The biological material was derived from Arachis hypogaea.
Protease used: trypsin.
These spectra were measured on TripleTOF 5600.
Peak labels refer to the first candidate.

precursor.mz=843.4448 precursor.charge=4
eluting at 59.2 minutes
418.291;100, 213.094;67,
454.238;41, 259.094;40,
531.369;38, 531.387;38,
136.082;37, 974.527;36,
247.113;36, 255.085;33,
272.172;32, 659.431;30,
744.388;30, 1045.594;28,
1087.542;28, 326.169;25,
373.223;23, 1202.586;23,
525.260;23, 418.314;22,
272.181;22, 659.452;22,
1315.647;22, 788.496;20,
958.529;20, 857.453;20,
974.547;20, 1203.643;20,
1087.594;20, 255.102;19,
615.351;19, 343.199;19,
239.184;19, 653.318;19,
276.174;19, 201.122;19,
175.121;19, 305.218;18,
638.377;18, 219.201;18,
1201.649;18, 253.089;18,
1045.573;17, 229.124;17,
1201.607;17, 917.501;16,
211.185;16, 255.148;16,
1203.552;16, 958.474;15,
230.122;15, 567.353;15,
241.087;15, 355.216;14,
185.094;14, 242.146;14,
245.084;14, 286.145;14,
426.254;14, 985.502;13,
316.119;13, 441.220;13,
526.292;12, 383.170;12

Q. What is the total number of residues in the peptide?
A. 28 residues long.

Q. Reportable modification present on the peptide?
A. Yes, the peptide carries an iTRAQ 8-plex tag on the N-terminus.

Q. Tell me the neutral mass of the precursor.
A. Mass (neutral) 3369.750 Da, computed as (m/z − 1.00728) × 4.

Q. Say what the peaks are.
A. 175.121 y1 +R; 272.172 y2 +P; 373.223 y3 +T; 615.351 y5 +EI; 744.388 y6 +E; 958.529 y8 +TL; 1087.542 y9 +E; 1202.586 y10 +D; 418.291 b1 +(+304.21)-L; 531.387 b2 +L; 659.431 b3 +Q; 788.496 b4 +E; 974.547 b6 +EG; 1045.573 b7 +A; 255.148 y2-NH3; 1201.649 b9-H2O; 326.169 int(PDL)

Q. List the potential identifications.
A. (+304.21)-LLQEEGASSLAPDLQAQIDETLEEITPR (0.99)